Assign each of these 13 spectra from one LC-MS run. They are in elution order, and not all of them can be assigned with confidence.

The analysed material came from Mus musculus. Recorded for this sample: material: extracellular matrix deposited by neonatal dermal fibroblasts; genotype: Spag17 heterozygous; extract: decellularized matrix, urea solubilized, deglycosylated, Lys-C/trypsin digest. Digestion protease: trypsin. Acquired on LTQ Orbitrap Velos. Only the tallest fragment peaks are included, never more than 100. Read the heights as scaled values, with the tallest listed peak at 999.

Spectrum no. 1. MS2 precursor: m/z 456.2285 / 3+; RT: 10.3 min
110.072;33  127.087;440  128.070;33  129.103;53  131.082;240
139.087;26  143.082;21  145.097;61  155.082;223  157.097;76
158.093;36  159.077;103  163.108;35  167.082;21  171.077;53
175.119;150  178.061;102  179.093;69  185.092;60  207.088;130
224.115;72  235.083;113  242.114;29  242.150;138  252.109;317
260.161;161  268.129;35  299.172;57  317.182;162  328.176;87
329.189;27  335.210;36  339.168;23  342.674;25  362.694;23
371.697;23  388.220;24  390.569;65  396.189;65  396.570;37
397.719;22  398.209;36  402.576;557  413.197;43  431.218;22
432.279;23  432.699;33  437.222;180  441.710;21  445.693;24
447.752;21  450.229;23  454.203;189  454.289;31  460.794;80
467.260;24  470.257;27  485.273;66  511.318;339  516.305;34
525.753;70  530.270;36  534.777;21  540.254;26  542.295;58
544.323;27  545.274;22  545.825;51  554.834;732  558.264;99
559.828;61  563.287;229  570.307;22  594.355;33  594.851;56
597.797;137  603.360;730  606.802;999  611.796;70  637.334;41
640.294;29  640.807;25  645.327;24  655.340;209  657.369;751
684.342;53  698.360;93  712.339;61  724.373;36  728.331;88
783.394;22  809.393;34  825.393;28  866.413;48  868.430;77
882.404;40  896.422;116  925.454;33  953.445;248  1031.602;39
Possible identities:
1) GPSGERGAP(ox)GPAGP(ox)K (leaning)
Assignments:
  127.087 a2+
  129.103 y1-H2O+
  155.082 b2+
  242.114 b3+
  242.150 y2-H2O+
  260.161 y2+
  268.129 int P(ox)GP
  299.172 y3-H2O+
  317.182 y3+
  328.176 y7++
  339.168 int AP(ox)GP
  388.220 y4+
  396.189 int P(ox)GPAG
  413.197 b9++
  432.699 b10-H2O++
  437.222 y14+++
  441.710 b10++
  450.229 p-H2O+++
  470.257 y10++
  485.273 y5+
  525.753 b12++
  534.777 y11++
  542.295 y6+
  563.287 y12++
  597.797 y13-H2O++
  606.802 y13++
  655.340 y7+
  684.342 a8+
  712.339 b8+
  783.394 y9+
  825.393 b9+
  882.404 b10+

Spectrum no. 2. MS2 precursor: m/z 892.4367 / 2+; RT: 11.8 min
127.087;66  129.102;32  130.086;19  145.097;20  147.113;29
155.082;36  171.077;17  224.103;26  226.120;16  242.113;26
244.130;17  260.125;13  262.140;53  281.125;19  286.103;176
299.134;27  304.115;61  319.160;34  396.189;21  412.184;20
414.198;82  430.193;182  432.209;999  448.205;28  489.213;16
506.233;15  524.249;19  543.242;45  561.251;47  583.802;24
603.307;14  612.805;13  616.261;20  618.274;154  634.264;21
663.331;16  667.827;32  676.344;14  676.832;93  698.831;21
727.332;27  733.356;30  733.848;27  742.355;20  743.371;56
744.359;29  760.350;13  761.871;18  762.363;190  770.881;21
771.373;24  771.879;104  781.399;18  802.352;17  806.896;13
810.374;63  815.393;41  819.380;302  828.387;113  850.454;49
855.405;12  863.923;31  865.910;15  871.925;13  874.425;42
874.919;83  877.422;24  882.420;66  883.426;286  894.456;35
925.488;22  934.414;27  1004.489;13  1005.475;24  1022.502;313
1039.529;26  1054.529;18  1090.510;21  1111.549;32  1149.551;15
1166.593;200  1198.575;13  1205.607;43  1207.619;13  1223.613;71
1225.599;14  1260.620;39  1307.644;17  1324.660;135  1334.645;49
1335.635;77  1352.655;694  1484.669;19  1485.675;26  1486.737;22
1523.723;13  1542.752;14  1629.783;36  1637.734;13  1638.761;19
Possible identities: unknown

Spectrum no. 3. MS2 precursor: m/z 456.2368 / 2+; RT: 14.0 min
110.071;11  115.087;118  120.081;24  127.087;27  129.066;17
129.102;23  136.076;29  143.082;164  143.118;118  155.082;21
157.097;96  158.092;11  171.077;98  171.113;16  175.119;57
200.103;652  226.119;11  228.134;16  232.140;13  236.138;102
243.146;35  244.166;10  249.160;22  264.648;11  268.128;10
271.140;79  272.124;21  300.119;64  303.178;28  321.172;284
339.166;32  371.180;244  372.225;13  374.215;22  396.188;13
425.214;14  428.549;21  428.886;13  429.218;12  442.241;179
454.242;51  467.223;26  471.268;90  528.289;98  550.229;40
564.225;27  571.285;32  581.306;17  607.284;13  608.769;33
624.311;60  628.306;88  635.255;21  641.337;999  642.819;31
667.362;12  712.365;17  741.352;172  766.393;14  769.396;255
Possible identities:
1) GLP(ox)GEP(ox)GPR (tentative)
2) GLP(ox)GEPGP(ox)R (doubtful)
Assignments, taking the likeliest candidate:
  143.118 a2+
  158.092 y1-NH3+
  171.113 b2+
  175.119 y1+
  371.180 y7++
  425.214 y4-NH3+
  442.241 y4+
  571.285 y5+
  628.306 y6+
  741.352 y7+

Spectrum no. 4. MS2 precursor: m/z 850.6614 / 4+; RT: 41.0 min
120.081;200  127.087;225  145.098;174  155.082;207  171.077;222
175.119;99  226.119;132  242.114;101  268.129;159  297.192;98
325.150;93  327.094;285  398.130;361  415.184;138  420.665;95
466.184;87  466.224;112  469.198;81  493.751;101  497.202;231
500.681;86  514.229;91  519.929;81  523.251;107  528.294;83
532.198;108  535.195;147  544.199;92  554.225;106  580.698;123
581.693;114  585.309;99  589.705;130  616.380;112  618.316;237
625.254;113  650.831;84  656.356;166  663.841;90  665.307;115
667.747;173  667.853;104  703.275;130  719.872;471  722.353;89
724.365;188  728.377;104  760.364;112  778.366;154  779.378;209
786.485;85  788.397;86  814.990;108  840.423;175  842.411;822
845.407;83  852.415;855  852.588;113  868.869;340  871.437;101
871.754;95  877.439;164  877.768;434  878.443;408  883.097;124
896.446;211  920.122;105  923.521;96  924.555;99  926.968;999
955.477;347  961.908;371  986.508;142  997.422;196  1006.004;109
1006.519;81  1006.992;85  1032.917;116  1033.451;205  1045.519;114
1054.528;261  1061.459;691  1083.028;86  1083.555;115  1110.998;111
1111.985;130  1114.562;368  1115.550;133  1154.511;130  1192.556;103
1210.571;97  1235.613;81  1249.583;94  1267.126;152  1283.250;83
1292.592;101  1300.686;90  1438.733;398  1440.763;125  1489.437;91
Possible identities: none found

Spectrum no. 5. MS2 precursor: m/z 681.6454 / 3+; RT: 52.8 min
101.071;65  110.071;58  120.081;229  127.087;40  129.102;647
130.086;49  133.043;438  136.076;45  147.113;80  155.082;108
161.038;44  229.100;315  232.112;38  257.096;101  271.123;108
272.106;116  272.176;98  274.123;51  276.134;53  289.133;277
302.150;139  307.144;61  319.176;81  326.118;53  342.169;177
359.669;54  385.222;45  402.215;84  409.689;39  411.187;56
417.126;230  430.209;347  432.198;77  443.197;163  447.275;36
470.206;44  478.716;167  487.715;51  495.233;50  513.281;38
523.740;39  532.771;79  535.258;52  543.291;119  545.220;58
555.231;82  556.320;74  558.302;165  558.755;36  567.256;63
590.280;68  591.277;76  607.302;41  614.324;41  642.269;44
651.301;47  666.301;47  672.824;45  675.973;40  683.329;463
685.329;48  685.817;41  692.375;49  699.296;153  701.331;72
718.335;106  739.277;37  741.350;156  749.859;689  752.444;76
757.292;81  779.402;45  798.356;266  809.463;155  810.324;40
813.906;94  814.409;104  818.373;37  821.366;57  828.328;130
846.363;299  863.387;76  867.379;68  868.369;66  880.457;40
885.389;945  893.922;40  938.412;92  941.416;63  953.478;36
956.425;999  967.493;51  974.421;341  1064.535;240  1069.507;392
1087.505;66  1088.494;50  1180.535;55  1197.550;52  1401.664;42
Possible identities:
1) C(pyrocam)IC(cam)KPGFQLASDGRYC(cam)K (leaning)
Assignments:
  101.071 Q immonium
  120.081 F immonium
  127.087 int PG-CO
  129.102 y1-H2O+
  130.086 y1-NH3+
  133.043 C(cam) immonium
  136.076 Y immonium
  147.113 y1+
  155.082 int PG
  229.100 a2+
  257.096 b2+
  274.123 int IC(cam)
  276.134 int FQ
  289.133 y2-H2O+
  302.150 int PGF
  307.144 y2+
  342.169 y5++
  402.215 int IC(cam)K
  417.126 b3+
  430.209 int PGFQ
  443.197 y7++
  470.206 y3+
  478.716 y8++
  487.715 b8++
  535.258 y9++
  543.291 int PGFQL
  545.220 b4+
  590.280 y10-H2O++
  642.269 b5+
  666.301 y5-NH3+
  672.824 y11++
  675.973 p-NH3+++
  683.329 y5+
  699.296 b6+
  701.331 y12++
  741.350 y13-NH3++
  749.859 y13++
  798.356 y6+
  813.906 y14++
  814.409 y14++ 13C
  818.373 a7+
  846.363 b7+
  867.379 y7-H2O+
  868.369 y7-NH3+
  885.389 y7+
  893.922 y15++
  938.412 y8-H2O+
  956.425 y8+
  974.421 b8+
  1069.507 y9+
  1087.505 b9+
  1180.535 y10-NH3+
  1401.664 y12+

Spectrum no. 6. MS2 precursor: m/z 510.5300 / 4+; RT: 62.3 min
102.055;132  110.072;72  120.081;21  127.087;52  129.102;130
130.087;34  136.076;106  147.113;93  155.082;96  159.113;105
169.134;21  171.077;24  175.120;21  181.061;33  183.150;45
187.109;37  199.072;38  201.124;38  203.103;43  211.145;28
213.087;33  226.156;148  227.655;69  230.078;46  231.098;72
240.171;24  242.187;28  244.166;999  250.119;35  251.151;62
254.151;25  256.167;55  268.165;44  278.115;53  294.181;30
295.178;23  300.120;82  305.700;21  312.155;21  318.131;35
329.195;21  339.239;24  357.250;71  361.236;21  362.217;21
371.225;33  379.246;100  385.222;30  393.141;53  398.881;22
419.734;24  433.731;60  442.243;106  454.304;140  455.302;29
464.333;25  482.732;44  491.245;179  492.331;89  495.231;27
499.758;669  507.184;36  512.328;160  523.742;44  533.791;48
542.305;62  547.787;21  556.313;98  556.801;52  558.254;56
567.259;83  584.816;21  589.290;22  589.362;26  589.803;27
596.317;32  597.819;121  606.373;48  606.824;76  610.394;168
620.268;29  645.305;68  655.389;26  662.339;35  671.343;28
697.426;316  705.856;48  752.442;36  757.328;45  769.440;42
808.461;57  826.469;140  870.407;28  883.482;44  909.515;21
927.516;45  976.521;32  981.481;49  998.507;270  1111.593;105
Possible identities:
1) KLHINYNN(deam)LTESVGPLPK picked at isotope +1 (fairly confident)
Assignments:
  102.055 E immonium
  110.072 H immonium
  127.087 b3+++
  129.102 y1-H2O+
  130.087 y1-NH3+
  136.076 Y immonium
  147.113 y1+
  155.082 int GP
  159.113 int SV-CO
  183.150 int PL-CO
  187.109 int SV
  203.103 int TE-CO
  211.145 int PL
  213.087 int TE-H2O
  226.156 y2-H2O+
  227.655 y4++
  230.078 int NN(deam)
  231.098 int TE
  242.187 b2+
  244.166 y2+
  250.119 int NY-CO
  251.151 int LH
  254.151 int VGP
  256.167 y5++
  268.165 int GPL
  278.115 int NY
  295.178 b5-NH3++
  300.120 int TES-H2O
  305.700 y6++
  318.131 int TES
  339.239 y3-H2O+
  357.250 y3+
  361.236 b3-H2O+
  362.217 b3-NH3+
  379.246 b3+
  385.222 b6++
  393.141 int YNN(deam)
  433.731 b7-NH3++
  442.243 b7++
  454.304 y4+
  464.333 a4+
  491.245 b8-NH3++
  492.331 b4+
  499.758 b8++
  507.184 int NYNN(deam)
  547.787 b9-NH3++
  597.819 b10-H2O++
  606.373 b5+
  606.824 b10++
  610.394 y6+
  662.339 b11-H2O++
  671.343 b11++
  697.426 y7+
  705.856 b12-H2O++
  769.440 b6+
  808.461 y8-H2O+
  826.469 y8+
  883.482 b7+
  927.516 y9+
  981.481 b8-NH3+
  998.507 b8+
  1111.593 b9+

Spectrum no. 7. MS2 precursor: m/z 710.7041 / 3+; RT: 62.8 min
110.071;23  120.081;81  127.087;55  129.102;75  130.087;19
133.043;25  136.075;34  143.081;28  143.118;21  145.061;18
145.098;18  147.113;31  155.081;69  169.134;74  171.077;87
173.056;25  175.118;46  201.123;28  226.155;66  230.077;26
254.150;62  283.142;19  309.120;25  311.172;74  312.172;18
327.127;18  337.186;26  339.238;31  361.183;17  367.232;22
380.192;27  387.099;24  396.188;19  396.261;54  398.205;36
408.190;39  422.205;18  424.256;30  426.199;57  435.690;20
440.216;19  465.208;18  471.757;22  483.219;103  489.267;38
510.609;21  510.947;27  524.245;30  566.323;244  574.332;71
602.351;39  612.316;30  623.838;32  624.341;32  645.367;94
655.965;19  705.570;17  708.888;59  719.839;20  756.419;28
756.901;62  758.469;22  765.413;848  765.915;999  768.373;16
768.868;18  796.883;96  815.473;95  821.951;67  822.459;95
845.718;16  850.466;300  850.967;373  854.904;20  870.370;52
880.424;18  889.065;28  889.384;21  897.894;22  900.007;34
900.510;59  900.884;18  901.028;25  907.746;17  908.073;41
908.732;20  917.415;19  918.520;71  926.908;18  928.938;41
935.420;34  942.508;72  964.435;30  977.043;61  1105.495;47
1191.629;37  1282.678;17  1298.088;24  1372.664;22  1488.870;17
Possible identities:
1) GPP(ox)GAQGPP(ox)GSP(ox)GPLGIAGLTGAR (doubtful)
Assignments:
  127.087 a2+
  155.081 b2+
  175.118 y1+
  396.188 b5+
  524.245 b6+
  574.332 y6+
  645.367 y7+
  815.473 y9+
  917.415 b11-H2O+
  935.420 b11+
  1105.495 b13+
  1372.664 b16+

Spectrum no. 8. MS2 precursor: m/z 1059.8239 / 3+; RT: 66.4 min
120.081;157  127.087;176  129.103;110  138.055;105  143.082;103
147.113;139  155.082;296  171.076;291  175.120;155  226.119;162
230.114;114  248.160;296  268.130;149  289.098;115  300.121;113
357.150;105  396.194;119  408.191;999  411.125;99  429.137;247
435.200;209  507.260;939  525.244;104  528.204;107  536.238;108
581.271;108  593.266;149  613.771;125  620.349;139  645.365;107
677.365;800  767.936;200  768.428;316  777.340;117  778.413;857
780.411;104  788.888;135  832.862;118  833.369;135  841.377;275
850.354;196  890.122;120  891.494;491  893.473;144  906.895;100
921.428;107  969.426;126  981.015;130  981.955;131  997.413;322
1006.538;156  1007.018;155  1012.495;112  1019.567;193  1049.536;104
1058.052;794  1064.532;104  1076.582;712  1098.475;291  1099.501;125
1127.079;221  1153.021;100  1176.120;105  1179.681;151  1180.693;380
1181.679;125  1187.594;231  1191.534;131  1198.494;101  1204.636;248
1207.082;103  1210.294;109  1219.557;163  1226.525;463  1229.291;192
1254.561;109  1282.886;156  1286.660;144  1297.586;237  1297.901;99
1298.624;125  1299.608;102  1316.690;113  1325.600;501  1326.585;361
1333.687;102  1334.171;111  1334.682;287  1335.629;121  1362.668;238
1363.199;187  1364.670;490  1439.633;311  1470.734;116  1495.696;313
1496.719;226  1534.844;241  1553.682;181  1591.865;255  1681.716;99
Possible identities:
1) DYRTGPC(cam)FTQVNNQMC(cam)QGQLTGIVC(cam)TK picked at isotope +1 (confident)
Assignments:
  120.081 F immonium
  127.087 int GP-CO
  129.103 y1-H2O+
  147.113 y1+
  155.082 int GP
  230.114 int TQ
  248.160 y2+
  289.098 int C(cam)Q
  357.150 int NNQ
  408.191 y3+
  435.200 b3+
  507.260 y4+
  536.238 b4+
  593.266 b5+
  613.771 b10++
  620.349 y5+
  677.365 y6+
  777.340 b13++
  778.413 y7+
  832.862 b14-NH3++
  833.369 b14-NH3++ 13C
  841.377 b14++
  850.354 b7+
  891.494 y8+
  906.895 b15++
  969.426 a8+
  997.413 b8+
  1019.567 y9+
  1076.582 y10+
  1098.475 b9+
  1187.594 y11-NH3+
  1204.636 y11+
  1226.525 b10+
  1325.600 b11+
  1326.585 b23-H2O++
  1364.670 y12+
  1439.633 b12+
  1495.696 y13+
  1553.682 b13+
  1681.716 b14+

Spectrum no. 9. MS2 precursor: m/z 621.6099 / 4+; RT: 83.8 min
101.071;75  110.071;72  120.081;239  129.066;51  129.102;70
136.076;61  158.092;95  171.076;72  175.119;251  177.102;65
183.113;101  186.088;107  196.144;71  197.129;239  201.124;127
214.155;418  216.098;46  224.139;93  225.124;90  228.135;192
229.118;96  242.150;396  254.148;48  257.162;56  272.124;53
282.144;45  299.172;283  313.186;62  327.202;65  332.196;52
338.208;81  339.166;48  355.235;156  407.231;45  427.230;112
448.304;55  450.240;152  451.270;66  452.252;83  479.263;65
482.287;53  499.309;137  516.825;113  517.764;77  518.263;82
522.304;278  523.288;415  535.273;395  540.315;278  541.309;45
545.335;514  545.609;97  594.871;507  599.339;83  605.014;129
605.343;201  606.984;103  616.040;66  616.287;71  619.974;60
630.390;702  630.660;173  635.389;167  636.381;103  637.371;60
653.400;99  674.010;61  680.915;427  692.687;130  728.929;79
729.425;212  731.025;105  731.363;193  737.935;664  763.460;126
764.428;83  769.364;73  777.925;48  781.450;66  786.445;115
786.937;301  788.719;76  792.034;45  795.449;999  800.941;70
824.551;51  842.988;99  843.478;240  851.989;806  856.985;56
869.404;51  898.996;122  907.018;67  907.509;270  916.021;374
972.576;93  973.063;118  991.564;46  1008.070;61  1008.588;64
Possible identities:
1) QLINALQIN(deam)NTAVGHALVLPARR (fairly confident)
Assignments:
  101.071 a1+
  110.071 H immonium
  158.092 y1-NH3+
  175.119 y1+
  186.088 int NA
  201.124 int IN(deam)-CO
  214.155 a2+
  216.098 int NT
  224.139 b2-H2O+
  225.124 b2-NH3+
  228.135 int IN
  229.118 int IN(deam)
  242.150 b2+
  299.172 int INA
  313.186 int ALQ
  338.208 b3-NH3+
  355.235 b3+
  427.230 int NALQ
  451.270 b4-H2O+
  452.252 b4-NH3+
  482.287 y4-NH3+
  499.309 y4+
  516.825 y9++
  522.304 b5-H2O+
  523.288 b5-NH3+
  540.315 b5+
  545.335 y10++
  594.871 y11++
  630.390 y12++
  635.389 b6-H2O+
  653.400 b6+
  680.915 y13++
  728.929 y14-H2O++
  729.425 y14-NH3++
  737.935 y14++
  764.428 b7-NH3+
  786.445 y15-H2O++
  786.937 y15-NH3++
  795.449 y15++
  824.551 y7+
  842.988 y16-H2O++
  843.478 y16-NH3++
  851.989 y16++
  907.018 y17-H2O++
  907.509 y17-NH3++
  916.021 y17++
  991.564 b9-H2O+

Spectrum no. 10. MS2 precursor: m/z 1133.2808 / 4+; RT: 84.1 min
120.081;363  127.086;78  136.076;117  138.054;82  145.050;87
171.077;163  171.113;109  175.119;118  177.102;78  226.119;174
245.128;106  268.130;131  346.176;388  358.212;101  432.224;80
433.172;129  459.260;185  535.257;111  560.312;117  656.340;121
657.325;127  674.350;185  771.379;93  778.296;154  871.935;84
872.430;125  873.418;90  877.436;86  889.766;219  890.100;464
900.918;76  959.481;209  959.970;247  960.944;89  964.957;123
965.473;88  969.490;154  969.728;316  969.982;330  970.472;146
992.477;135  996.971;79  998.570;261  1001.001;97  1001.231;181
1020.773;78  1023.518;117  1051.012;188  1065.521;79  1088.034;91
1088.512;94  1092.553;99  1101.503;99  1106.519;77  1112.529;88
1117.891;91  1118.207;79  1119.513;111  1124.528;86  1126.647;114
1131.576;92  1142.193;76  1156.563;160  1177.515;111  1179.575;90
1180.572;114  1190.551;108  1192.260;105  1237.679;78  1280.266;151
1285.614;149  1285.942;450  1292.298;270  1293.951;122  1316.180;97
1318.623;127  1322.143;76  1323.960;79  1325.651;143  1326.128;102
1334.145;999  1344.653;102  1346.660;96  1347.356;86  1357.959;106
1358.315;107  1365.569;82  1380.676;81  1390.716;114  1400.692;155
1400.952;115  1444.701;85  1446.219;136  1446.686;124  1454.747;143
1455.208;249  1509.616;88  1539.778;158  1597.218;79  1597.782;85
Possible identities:
1) TPFITNPGYDTEN(deam)GIQLPGTTHQQPSVGQQMIFEEHGFRR picked at isotope +1 (tentative)
2) TPFITNPGYDTEN(deam)GIQ(deam)LPGTTHQQPSVGQQMIFEEHGFRR (doubtful)
Assignments, taking the likeliest candidate:
  120.081 F immonium
  136.076 Y immonium
  171.113 a2+
  175.119 y1+
  346.176 b3+
  358.212 int PFI
  433.172 int PGYD
  459.260 b4+
  560.312 b5+
  656.340 b6-H2O+
  657.325 b6-NH3+
  674.350 b6+
  889.766 y23+++
  890.100 y23+++ 13C
  959.481 y16++
  1088.512 b10-H2O+
  1106.519 b10+
  1285.614 y22++
  1285.942 y34+++
  1323.960 y35+++
  1334.145 y23++
  1539.778 y27++

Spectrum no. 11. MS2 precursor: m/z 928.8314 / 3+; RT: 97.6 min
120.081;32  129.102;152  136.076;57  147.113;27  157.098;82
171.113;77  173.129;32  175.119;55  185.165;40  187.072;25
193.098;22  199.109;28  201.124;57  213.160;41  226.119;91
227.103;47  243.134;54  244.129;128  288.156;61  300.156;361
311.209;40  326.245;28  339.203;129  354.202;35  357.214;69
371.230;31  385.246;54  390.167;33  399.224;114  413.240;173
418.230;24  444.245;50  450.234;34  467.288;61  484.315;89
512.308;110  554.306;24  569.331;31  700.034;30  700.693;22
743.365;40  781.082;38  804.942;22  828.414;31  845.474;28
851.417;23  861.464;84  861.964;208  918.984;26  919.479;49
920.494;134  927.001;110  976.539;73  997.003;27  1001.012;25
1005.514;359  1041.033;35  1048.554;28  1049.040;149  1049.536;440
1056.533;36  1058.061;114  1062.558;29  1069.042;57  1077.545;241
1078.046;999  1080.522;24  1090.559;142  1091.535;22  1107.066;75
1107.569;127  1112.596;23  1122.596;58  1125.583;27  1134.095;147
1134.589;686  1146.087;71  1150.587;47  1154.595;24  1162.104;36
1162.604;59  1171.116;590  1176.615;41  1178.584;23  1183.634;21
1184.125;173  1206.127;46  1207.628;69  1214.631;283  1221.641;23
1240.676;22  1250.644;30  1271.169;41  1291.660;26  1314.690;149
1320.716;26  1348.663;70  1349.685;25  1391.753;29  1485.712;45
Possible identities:
1) (carb)-ISLSPEYVYSVSTFRELPRLEQK (leaning)
Assignments:
  120.081 F immonium
  129.102 a1+
  136.076 Y immonium
  147.113 y1+
  157.098 b1+
  173.129 int SL-CO
  199.109 int PE-CO
  201.124 int SL
  226.119 b2-H2O+
  227.103 int PE
  243.134 int EL
  244.129 b2+
  288.156 int SLS
  339.203 b3-H2O+
  357.214 b3+
  390.167 int PEY
  444.245 b4+
  845.474 y14++
  927.001 y15++
  976.539 y16++
  1056.533 b18++
  1058.061 y17++
  1122.596 y18++
  1125.583 b19-H2O++
  1134.589 b19++
  1162.104 y19-H2O++
  1162.604 y19-NH3++
  1171.116 y19++
  1206.127 y20-NH3++
  1214.631 y20++
  1271.169 y21++
  1314.690 y22++

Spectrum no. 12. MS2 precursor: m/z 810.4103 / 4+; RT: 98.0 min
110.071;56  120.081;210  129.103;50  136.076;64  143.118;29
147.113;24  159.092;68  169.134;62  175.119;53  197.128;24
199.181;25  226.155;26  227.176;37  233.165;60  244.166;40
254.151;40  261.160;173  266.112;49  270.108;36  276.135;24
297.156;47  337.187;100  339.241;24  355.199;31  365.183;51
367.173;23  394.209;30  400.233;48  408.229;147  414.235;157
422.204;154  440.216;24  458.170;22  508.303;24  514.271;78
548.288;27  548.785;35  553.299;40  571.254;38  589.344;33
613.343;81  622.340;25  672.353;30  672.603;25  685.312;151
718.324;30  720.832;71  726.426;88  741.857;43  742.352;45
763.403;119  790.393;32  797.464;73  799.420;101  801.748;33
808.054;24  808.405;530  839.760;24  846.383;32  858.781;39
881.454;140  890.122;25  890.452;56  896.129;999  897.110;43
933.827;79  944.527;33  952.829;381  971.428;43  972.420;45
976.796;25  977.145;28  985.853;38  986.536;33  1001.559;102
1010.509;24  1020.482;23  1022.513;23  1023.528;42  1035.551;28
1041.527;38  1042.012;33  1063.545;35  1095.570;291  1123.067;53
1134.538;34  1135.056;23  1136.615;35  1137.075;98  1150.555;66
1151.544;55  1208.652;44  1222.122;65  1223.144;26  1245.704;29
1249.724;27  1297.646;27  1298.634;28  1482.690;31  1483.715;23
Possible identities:
1) EDLTQAKPIYGGWLLLAPDGTDFDNPVHR (doubtful)
Assignments:
  110.071 H immonium
  120.081 F immonium
  136.076 Y immonium
  159.092 W immonium
  175.119 y1+
  508.303 y4+
  622.340 y5+
  685.312 y12++
  720.832 y13++
  881.454 y16-H2O++
  890.452 y16++

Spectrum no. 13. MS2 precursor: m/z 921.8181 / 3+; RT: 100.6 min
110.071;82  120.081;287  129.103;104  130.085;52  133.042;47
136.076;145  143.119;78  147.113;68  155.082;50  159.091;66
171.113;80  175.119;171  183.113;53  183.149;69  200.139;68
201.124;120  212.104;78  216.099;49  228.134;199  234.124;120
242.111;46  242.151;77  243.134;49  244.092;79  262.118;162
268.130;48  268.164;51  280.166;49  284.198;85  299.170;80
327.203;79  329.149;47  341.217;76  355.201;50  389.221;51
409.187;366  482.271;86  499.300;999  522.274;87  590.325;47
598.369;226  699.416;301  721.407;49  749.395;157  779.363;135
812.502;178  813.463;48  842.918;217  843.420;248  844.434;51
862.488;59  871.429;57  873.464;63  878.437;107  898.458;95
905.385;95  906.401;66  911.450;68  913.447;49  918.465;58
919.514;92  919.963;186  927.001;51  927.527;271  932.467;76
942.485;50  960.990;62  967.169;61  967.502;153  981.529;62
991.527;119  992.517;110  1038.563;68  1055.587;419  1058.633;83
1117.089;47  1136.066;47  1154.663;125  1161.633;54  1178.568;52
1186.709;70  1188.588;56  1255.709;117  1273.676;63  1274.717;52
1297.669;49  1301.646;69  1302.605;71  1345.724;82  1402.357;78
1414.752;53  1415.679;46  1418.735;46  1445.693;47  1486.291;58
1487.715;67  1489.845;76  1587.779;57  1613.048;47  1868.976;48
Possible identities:
1) NFFIQVLEADTTQTVQN(deam)LTVPGGLR picked at isotope +1 (fairly confident)
Assignments:
  120.081 F immonium
  143.119 int GL-CO
  155.082 int PG
  171.113 int GL
  175.119 y1+
  183.113 int TV-H2O
  200.139 int QV-CO
  201.124 int TV
  212.104 int PGG
  216.099 int QN(deam)-CO
  228.134 int QV
  234.124 a2+
  242.151 int IQ
  243.134 int LE
  244.092 int QN(deam)
  262.118 b2+
  341.217 int IQV
  355.201 int TVPG
  389.221 int FIQ
  409.187 b3+
  482.271 y5-NH3+
  499.300 y5+
  522.274 b4+
  598.369 y6+
  699.416 y7+
  721.407 a6+
  749.395 b6+
  812.502 y8+
  862.488 b7+
  927.527 y9+
  991.527 b8+
  1038.563 y10-NH3+
  1055.587 y10+
  1154.663 y11+
  1255.709 y12+